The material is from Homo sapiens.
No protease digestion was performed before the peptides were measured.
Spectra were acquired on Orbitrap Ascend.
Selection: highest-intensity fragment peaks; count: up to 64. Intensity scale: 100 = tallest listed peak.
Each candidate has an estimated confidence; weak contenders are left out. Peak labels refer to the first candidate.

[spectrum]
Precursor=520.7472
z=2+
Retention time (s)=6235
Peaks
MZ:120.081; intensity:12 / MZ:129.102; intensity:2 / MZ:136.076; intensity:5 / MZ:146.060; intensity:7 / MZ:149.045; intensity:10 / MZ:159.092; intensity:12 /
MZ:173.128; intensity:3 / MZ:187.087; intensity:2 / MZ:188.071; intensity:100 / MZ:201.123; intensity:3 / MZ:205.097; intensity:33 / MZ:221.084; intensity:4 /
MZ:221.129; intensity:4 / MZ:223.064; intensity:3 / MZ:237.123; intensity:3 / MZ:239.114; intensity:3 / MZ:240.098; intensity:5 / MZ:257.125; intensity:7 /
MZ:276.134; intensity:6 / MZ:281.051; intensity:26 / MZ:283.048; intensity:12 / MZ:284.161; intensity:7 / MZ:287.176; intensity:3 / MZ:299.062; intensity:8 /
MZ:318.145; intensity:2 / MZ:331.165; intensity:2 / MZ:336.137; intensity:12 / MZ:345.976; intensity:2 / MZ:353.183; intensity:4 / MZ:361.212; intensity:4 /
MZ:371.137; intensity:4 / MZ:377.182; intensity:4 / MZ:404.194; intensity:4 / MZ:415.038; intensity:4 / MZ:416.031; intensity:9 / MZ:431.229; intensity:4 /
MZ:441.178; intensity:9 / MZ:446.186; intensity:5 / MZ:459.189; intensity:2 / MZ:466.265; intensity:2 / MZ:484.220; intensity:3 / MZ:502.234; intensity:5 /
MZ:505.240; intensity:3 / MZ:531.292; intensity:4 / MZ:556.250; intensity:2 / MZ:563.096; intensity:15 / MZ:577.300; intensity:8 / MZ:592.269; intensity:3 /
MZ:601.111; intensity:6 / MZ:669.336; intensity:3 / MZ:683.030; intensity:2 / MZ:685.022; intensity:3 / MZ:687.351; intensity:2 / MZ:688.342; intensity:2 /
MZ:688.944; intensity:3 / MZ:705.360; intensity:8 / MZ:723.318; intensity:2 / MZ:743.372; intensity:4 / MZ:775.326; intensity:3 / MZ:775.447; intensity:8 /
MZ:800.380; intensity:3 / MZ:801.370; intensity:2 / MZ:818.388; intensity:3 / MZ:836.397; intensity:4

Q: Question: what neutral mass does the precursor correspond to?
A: From (m/z − 1.00728) × 2 we get 1039.480 Da.

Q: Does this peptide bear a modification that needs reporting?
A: No, none to report.

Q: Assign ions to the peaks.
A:
205.097	y1 +W
336.137	y2 +M
201.123	b2 +LS
577.300	b5 +TFQ
705.360	b6 +Q
836.397	b7 +M
187.087	y1-H2O
446.186	y3-H2O
284.161	b3-H2O
431.229	b4-H2O
687.351	b6-H2O
818.388	b7-H2O
173.128	a2
377.182	TFQ internal
404.194	FQQ internal
505.240	TFQQ internal
120.081	imm(F)
159.092	imm(W)

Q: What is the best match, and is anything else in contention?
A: LSTFQQMW
Probability correct: 98%

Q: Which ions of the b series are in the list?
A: b2, b5, b6 and b7.

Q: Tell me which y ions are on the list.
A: y1 and y2.